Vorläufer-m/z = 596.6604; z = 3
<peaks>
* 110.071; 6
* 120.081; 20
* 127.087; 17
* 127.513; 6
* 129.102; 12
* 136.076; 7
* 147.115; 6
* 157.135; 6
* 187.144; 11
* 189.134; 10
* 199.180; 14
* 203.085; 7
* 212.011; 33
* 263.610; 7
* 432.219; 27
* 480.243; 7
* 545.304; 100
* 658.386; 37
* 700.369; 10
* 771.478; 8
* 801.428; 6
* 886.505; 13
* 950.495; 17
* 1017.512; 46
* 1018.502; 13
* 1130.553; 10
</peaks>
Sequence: AMLRDLTTDLIINER(+14.02) (weak, 50%); else AMLRDLTTDLIINE(+14.02)R (weak, 40%)
From protein: Large ribosomal subunit protein bL17 (rplQ, P20277)
Organism: Bacillus subtilis
Precursor neutral mass: 1786.959 Da
Matched peaks, assuming the first: [(545.304, "y_4"), (1017.512, "b_9"), (658.386, "y_5"), (432.219, "y_3"), (886.505, "y_7"), (700.369, "b_6"), (189.134, "y_1"), (771.478, "y_6"), (203.085, "b_2"), (801.428, "b_7")]

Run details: This sample is of Bacillus subtilis subsp. subtilis str. 168 origin. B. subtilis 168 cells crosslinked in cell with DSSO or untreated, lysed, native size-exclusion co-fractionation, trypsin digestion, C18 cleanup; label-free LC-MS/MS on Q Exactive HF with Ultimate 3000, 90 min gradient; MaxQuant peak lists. The sample: strain: 168. The peptides result from digestion with trypsin.